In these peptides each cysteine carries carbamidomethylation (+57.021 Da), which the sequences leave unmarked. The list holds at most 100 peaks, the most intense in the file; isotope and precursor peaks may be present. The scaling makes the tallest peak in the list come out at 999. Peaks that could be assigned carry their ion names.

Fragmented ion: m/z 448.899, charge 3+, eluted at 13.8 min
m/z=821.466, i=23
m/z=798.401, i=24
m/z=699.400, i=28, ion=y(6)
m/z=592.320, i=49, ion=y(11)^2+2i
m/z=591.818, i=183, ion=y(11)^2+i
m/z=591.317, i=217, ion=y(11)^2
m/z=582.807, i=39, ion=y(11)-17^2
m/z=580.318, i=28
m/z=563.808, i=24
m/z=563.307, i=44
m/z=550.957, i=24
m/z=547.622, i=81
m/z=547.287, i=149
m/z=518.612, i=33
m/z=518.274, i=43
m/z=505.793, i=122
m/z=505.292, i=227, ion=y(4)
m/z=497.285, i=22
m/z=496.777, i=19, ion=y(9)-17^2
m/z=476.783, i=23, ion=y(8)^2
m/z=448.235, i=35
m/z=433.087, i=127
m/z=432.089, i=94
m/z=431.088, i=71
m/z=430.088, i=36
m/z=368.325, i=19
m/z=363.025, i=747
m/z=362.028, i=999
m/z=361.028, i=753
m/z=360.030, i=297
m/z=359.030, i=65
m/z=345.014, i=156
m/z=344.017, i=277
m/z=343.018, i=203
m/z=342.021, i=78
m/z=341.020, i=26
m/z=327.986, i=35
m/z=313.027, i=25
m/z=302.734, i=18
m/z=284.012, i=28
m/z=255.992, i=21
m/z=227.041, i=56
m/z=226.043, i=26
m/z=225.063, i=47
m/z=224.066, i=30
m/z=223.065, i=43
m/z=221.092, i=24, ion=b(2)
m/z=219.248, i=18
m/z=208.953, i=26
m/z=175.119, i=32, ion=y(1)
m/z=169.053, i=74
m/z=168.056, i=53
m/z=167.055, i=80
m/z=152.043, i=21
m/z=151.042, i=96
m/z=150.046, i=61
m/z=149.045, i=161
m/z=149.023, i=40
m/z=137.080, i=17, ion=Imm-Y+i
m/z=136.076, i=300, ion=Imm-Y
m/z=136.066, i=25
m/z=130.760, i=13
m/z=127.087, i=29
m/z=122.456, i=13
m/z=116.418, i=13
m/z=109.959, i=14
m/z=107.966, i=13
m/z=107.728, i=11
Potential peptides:
1. YGDGPRPPKMAR (good, 90%)
Calculated mass: 1343.6768 Da | Bonds covered: 6 of 11 | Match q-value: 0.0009 | Observed mass: 1343.675 Da

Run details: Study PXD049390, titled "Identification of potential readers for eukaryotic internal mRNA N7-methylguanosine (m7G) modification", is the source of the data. Sample source (organism): Homo sapiens. The sample: strain: HepG2; material: cell lysate; extract: biotinylated RNA probe streptavidin pull-down; fraction: gel band 02. Digestion was done with trypsin. The experiment used Orbitrap Fusion Lumos as its mass spectrometer.